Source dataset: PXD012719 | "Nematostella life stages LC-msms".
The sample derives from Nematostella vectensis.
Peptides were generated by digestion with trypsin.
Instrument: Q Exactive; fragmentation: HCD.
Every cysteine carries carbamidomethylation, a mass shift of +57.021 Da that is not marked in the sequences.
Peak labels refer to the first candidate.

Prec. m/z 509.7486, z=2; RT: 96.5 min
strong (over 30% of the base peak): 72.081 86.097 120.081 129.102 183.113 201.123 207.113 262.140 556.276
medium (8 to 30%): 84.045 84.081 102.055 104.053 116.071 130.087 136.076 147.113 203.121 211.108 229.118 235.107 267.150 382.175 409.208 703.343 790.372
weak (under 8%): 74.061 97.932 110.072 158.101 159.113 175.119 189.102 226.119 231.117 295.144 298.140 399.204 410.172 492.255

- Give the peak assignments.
  72.081 is imm. V, 84.045 is imm. E-H2O, 84.081 is imm. K-NH3, 102.055 is a1, 120.081 is imm. F, 129.102 is y1-H2O, 130.087 is y1-NH3, 147.113 is y1, 201.123 is a2, 207.113 is int SF-CO, 211.108 is b2-H2O, 229.118 is b2, 235.107 is int SF, 262.140 is y2, 267.150 is int FF-CO, 295.144 is int FF, 298.140 is b3-H2O, 382.175 is int SFF, 409.208 is y3, 410.172 is int FFD, 556.276 is y4, 703.343 is y5, 790.372 is y6

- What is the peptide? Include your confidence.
  #1 EVSFFFDK: 0.99